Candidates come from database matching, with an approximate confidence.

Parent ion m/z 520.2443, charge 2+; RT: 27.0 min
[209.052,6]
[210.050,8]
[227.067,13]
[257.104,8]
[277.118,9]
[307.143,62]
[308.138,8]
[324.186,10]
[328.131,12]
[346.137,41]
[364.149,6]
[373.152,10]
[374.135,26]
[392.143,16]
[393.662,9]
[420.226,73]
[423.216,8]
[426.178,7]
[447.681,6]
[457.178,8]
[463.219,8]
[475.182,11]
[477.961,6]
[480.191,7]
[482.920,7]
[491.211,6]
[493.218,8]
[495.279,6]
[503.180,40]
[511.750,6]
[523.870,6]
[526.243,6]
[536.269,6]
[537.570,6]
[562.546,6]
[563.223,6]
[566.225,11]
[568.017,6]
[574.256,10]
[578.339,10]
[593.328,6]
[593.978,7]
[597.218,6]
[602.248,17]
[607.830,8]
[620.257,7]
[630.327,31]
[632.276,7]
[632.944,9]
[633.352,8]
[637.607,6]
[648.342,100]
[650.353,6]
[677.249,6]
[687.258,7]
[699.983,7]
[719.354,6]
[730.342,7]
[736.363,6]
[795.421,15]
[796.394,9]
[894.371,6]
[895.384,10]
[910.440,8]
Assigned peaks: 307.143 is y2, 420.226 is y3, 648.342 is y5, 795.421 is y6, 910.440 is y7, 392.143 is b3, 620.257 is b5, 630.327 is y5-H2O, 227.067 is b2-H2O, 374.135 is b3-H2O, 503.180 is b4-H2O, 602.248 is b5-H2O, 364.149 is a3, 277.118 is internal FE, 491.211 is internal N[Deamidated]FEV
ID: EN[Deamidated]FEVLC[Carbamidomethyl]K - high, 98%
Error: +4.7 ppm
Bond coverage: 5 of 7
Neutral mass: 1038.474 Da

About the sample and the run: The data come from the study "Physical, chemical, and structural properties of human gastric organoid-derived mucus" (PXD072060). The study covers Homo sapiens and Sus scrofa domesticus. Conditions of this sample: material: bioengineered gastric mucus (organoid air-liquid interface monolayer); strain: gastric organoid. Digestion: trypsin. The measurements were made on Bruker Daltonics timsTOF series.